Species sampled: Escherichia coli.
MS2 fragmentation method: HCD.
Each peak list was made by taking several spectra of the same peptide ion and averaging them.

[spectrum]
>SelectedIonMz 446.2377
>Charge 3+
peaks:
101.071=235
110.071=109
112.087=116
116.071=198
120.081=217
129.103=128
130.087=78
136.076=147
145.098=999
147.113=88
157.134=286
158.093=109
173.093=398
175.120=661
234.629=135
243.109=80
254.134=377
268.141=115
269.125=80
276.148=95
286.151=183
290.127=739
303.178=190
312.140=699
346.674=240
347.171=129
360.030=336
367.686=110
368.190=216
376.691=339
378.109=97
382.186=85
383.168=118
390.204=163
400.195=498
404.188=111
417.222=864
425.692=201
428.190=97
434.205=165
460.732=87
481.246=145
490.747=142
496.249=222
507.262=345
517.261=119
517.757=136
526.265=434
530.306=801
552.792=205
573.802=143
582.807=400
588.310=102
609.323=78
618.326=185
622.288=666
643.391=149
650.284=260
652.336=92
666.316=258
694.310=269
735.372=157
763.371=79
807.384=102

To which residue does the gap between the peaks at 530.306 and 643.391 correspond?
The distance between the peaks is 113.085, which fits the residue mass of leucine or isoleucine (L/I), 113.084.

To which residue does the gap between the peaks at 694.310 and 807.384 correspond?
Here the gap is 113.074, a match for leucine or isoleucine (L/I) with its residue mass of 113.084.

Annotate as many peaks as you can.
101.07  imm Q
112.09  imm R-NH3
145.10  a(2)+
158.09  y(1)-NH3+
173.09  b(2)+
175.12  y(1)+
243.11  internal-NQ
286.15  y(2)-NH3+
303.18  y(2)+
400.20  y(3)-NH3+
417.22  y(3)+
425.69  y(7)-NH3++
434.21  y(7)++
490.75  y(8)++
517.26  y(9)-H2O++
517.76  y(9)-NH3++
526.27  y(9)++
530.31  y(4)+
573.80  y(10)-H2O++
582.81  y(10)++
609.32  y(11)-H2O++
618.33  y(11)++
643.39  y(5)+
666.32  a(7)+
694.31  b(7)+
807.38  b(8)+

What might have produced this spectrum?
  TALAIDAIINQR + a potassium ion in place of a proton (+37.956 Da) (site open) (confidence 99%)